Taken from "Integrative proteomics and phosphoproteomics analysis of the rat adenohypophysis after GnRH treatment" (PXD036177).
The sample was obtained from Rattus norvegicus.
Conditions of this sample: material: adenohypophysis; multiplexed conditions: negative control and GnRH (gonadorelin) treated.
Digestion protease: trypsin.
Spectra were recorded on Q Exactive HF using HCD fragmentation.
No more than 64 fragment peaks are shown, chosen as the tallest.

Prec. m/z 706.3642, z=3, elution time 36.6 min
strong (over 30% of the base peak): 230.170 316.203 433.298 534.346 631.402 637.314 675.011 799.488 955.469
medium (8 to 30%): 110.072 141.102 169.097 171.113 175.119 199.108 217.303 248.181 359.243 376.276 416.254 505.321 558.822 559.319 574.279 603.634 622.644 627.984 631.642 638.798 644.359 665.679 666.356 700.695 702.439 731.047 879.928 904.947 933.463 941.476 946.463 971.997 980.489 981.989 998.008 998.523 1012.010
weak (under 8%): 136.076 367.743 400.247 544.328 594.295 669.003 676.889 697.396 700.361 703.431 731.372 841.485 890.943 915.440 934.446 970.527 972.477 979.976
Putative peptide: none found